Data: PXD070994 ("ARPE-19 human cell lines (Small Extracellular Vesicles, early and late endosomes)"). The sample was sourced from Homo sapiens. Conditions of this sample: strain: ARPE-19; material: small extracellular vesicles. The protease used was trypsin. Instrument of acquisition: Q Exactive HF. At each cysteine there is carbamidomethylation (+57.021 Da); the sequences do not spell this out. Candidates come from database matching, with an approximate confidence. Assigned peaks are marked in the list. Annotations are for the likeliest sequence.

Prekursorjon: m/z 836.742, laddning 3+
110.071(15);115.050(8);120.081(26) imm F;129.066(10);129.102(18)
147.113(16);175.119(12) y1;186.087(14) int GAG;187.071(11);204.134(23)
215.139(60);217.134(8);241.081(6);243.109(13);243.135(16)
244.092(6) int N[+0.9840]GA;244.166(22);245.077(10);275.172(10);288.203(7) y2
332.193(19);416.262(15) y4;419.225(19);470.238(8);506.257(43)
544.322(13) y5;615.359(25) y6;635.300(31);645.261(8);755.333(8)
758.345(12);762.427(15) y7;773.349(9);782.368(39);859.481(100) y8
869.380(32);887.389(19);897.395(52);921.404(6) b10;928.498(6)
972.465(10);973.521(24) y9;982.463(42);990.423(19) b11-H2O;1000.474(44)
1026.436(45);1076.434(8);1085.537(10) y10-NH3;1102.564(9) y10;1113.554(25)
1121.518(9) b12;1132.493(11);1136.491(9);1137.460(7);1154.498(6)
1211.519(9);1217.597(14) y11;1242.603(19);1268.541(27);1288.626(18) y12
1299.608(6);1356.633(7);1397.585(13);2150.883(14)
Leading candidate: VSN[+0.9840]GAGTM[+15.9949]SVSLVADENPFAQGALR [very likely]
Modified residues: deamidation on N3 and oxidation on M8
Calculated mass: 2507.1962 Da
Matched intensity: 29%
Backbone bonds with an ion: 13 of 24
Source protein: Gelsolin (GSN, Q3SX14)
Location: 252-276
Organism: Bos taurus